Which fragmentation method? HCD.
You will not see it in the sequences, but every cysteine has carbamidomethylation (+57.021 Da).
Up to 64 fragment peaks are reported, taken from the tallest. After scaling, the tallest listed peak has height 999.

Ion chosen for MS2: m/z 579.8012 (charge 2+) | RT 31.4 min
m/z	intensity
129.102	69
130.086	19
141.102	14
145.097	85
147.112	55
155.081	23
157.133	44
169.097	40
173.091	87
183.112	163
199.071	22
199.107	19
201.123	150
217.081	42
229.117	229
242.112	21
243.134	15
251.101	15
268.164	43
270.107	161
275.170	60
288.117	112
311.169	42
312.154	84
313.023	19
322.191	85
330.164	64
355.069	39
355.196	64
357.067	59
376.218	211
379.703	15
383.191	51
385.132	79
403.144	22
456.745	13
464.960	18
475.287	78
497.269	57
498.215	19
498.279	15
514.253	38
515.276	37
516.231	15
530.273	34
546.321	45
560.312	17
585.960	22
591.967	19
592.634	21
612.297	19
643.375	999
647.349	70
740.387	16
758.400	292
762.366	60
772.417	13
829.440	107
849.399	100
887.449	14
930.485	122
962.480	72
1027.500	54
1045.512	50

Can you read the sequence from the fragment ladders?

Precursor (2+) at m/z 579.8012: neutral mass 1157.588 Da.

y series, read from the C-terminus, starting from water plus a proton (19.018):
y1 147.112: +128.094 = K
y 275.170: +128.058 = a gap, perhaps Q, or A + G
y 376.218: +101.048 = T
y 475.287: +99.069 = V
y 546.321: +71.034 = A
y 643.375: +97.054 = P
y 758.400: +115.025 = D
y 829.440: +71.040 = A
y 930.485: +101.045 = T
y 1045.512: +115.027 = D
Whole peptide (MH+) minus the last y ion: 113.08 = L/I

With a proton (1.007) as the starting point, the b ladder from the N-terminus reads:
b2 229.117: +228.110 = a gap, perhaps D + L/I, or E + V, or M + P
b3 330.164: +101.047 = T
b 516.231: +186.067 = a gap, perhaps W, or A + D, or E + G

What the steps support is LDTADPAVT<gap 128.058>K; they leave the rest open. Read L as L or I.

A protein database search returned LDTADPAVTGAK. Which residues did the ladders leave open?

The gap of 128.058 is GA, calculated 128.059.
The whole peptide comes to 1157.593 Da, against 1157.588 measured.

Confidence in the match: 99%
Annotated peaks: y1 = 147.112; y3 = 275.170; y4 = 376.218; y5 = 475.287; y6 = 546.321; y7 = 643.375; y7²⁺ = 322.191; y8 = 758.400; y8²⁺ = 379.703; y9 = 829.440; y10 = 930.485; y11 = 1045.512; b2 = 229.117; b3 = 330.164; b5 = 516.231; y1-H2O = 129.102; y1-NH3 = 130.086; y8-H2O = 740.387; y10-H2O²⁺ = 456.745; y11-H2O = 1027.500; y11-H2O²⁺ = 514.253; b3-H2O = 312.154; b4-H2O = 383.191; b5-H2O = 498.215; a2 = 201.123; internal PA-CO = 141.102; internal TA-CO = 145.097; internal TA-H2O = 155.081; internal PA = 169.097; internal TA = 173.091; internal DT-H2O = 199.071; internal DT = 217.081; internal PAV = 268.164; internal DTA-H2O = 270.107; internal DTA = 288.117; internal DTAD = 403.144; internal PAVTGA = 497.269